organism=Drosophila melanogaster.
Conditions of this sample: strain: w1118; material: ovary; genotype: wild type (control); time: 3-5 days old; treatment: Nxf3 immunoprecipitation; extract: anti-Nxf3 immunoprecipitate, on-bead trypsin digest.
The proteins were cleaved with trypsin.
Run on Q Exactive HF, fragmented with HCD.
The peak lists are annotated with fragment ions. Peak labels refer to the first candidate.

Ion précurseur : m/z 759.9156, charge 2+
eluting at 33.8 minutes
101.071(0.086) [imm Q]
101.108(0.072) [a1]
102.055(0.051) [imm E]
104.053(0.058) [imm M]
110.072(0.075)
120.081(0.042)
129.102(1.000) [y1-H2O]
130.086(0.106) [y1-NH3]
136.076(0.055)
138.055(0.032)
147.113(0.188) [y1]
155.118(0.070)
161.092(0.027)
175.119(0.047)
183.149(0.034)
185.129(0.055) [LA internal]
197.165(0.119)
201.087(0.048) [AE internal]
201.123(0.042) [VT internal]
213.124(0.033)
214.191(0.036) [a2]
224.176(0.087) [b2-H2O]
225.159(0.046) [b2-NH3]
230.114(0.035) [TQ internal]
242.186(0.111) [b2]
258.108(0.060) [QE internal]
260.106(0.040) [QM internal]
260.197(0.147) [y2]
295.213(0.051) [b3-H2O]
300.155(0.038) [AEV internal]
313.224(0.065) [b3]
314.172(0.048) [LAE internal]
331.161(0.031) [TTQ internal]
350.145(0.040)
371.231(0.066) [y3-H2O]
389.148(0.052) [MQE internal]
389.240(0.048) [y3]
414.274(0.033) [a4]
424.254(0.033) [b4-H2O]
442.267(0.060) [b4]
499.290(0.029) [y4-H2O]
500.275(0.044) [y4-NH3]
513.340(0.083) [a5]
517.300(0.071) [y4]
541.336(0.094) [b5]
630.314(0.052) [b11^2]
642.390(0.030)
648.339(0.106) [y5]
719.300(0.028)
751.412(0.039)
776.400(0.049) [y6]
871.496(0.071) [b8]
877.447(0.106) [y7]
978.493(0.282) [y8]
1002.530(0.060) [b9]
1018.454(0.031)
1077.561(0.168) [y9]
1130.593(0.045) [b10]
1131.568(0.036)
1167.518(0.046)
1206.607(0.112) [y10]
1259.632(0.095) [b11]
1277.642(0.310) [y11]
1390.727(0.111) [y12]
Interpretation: KLAEVTTQMQEIK - 0.99
Error: +2.8 ppm
Backbone bonds with an ion: 12 of 12
Neutral mass: 1517.817 Da
Residues the ladder does not order: none